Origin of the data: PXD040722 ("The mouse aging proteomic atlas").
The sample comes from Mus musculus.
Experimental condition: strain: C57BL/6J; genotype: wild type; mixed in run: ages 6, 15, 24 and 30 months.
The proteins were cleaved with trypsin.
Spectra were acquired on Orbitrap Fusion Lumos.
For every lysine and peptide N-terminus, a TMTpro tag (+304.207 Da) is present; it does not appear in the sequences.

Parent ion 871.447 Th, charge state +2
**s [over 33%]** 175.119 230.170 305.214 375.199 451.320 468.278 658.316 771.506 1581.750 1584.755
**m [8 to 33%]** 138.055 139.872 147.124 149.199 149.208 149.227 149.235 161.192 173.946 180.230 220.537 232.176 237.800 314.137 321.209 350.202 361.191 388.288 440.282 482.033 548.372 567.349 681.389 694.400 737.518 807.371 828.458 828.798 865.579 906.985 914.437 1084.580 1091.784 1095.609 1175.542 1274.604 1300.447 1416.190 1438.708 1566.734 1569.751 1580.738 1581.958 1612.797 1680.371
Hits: {"YVNFQQPADAER": "confident"}
Modified residues: only the fixed ones; Molecular formula: C71[13C]7H117N19[15N]2O24; Monoisotopic mass: 1740.8756 Da; Matched intensity: 34%; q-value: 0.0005; Precursor neutral mass: 1740.879 Da; Specificity: one end was not made by the enzyme; Residues the ladder does not order: P7-D9, A10-E11
Ions assigned: 175.12 [y1], 375.20 [y3], 658.32 [y6], 914.44 [y8], 1175.54 [y10], 1274.60 [y11], 468.28 [b1], 567.35 [b2], 681.39 [b3], 828.46 [b4], 1084.58 [b6], 440.28 [a1], 305.21 [intact tag]